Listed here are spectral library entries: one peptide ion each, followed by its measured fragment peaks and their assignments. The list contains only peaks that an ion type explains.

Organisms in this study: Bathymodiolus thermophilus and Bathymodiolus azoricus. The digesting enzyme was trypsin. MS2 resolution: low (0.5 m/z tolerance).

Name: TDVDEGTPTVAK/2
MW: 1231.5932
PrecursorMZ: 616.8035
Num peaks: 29
217.30 11 b2
218.30 5 y2
316.28 9 b3
431.33 12 b4
432.42 4 b4 13C
508.80 30 y10²⁺
515.40 51 y5
516.31 8 y5 13C
532.29 5 a5
542.34 8 b5-H2O
560.25 29 b5
561.27 5 b5 13C
599.42 14 y6-NH3 or b6-H2O
607.97 100 p-H2O²⁺
655.49 6 y7-H2O
673.50 59 y7
674.44 21 y7 13C
700.43 16 b7-H2O
701.42 5 b7-H2O 13C
718.46 19 b7
719.37 6 b7 13C
802.52 21 y8
899.63 5 y9-H2O
917.54 49 y9
918.57 21 y9 13C
1015.62 5 b10
1016.61 29 y10
1017.59 12 y10 13C
1086.64 7 b11
Match confidence: 0.99